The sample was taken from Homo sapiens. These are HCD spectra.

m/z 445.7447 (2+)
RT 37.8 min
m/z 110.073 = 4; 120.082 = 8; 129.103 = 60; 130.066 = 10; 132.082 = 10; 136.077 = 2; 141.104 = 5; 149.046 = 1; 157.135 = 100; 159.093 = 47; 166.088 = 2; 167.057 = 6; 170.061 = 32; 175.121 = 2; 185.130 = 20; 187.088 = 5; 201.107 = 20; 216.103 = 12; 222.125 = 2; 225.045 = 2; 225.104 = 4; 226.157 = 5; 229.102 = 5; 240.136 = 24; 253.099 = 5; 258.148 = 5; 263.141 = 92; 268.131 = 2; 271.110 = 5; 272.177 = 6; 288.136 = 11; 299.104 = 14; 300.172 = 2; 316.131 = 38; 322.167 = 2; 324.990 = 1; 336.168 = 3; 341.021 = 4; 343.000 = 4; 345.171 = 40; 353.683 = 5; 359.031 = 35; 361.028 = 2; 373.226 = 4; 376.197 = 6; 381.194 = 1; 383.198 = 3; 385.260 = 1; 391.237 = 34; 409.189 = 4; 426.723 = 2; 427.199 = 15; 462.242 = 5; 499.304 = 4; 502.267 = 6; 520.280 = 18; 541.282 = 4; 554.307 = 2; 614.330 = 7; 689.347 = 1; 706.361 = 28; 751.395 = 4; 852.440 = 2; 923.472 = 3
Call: ALWEKPF [98%]
Calculated monoisotopic mass: 889.4698 Da | Precursor mass error: +5.7 ppm | Cleavages seen: 5 of 6 | From protein: Kallistatin (SERPINA4, P29622) | Organism: Homo sapiens
Fragment ions:
m/z 110.073 = 4 (?); 120.082 = 8 (immonium F); 129.103 = 60 (?); 130.066 = 10 (?); 132.082 = 10 (?); 136.077 = 2 (?); 141.104 = 5 (?); 149.046 = 1 (?); 157.135 = 100 (a2); 159.093 = 47 (immonium W); 166.088 = 2 (y1); 167.057 = 6 (?); 170.061 = 32 (?); 175.121 = 2 (?); 185.130 = 20 (b2); 187.088 = 5 (?); 201.107 = 20 (?); 216.103 = 12 (?); 222.125 = 2 (?); 225.045 = 2 (?); 225.104 = 4 (?); 226.157 = 5 (internal-KP); 229.102 = 5 (?); 240.136 = 24 (internal-EK-18); 253.099 = 5 (?); 258.148 = 5 (internal-EK); 263.141 = 92 (y2); 268.131 = 2 (?); 271.110 = 5 (?); 272.177 = 6 (internal-LW-28); 288.136 = 11 (internal-WE-28); 299.104 = 14 (?); 300.172 = 2 (internal-LW); 316.131 = 38 (internal-WE); 322.167 = 2 (?); 324.990 = 1 (?); 336.168 = 3 (?); 341.021 = 4 (?); 343.000 = 4 (?); 345.171 = 40 (y5-17^2); 353.683 = 5 (y5^2); 359.031 = 35 (?); 361.028 = 2 (?); 373.226 = 4 (y3-18); 376.197 = 6 (?); 381.194 = 1 (?); 383.198 = 3 (?); 385.260 = 1 (?); 391.237 = 34 (y3); 409.189 = 4 (?); 426.723 = 2 (?); 427.199 = 15 (?); 462.242 = 5 (?); 499.304 = 4 (?); 502.267 = 6 (y4-18); 520.280 = 18 (y4); 541.282 = 4 (internal-WEKP); 554.307 = 2 (?); 614.330 = 7 (?); 689.347 = 1 (?); 706.361 = 28 (y5); 751.395 = 4 (?); 852.440 = 2 (?); 923.472 = 3 (?)